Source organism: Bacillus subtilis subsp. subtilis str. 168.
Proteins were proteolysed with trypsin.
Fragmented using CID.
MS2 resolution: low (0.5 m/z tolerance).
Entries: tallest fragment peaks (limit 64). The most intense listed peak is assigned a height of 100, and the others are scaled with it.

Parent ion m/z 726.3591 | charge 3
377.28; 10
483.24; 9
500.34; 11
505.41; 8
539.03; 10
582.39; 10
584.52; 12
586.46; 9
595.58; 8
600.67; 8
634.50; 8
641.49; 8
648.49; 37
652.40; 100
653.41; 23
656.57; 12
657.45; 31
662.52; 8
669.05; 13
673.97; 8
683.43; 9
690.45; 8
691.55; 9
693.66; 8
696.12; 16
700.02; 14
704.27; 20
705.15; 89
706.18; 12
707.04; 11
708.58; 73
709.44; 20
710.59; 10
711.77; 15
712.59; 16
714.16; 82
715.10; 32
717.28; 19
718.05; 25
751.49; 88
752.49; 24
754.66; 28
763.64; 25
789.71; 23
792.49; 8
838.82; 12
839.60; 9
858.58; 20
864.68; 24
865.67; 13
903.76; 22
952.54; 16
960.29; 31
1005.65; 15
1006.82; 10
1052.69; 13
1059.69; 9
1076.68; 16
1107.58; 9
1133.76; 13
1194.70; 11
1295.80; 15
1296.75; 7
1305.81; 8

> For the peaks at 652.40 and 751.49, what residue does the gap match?
For a gap of 99.09, the match is valine (V), with residue mass 99.07.

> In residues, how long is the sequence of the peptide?
A total of 18 residues.

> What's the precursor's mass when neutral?
The expression (m/z − 1.00728) × 3 evaluates to 2176.055 Da.

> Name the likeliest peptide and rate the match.
1. EEIEVRNEADQLVFQTEK [0.99]

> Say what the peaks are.
  377.28 y3
  483.24 b4-H2O
  500.34 b8++
  505.41 y4
  582.39 b5-H2O
  584.52 b10-H2O++
  648.49 b11-H2O++
  652.40 y5
  653.41 y5 13C
  657.45 b11++
  705.15 b12-H2O++
  711.77 y12++
  714.16 b12++
  751.49 y6
  752.49 y6 13C
  754.66 b13-H2O++
  763.64 b13++
  789.71 y13++
  864.68 y7
  865.67 y7 13C
  903.76 y15++
  960.29 y16++
  1107.58 y9

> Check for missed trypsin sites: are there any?
1, namely after R6.

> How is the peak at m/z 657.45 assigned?
Assignment for m/z 657.45: b11++, i.e. the first 11 residues (EEIEVRNEADQ), charge 2+.

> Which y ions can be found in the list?
y3, y4, y5, y6, y7, y9, y12, y13, y15 and y16.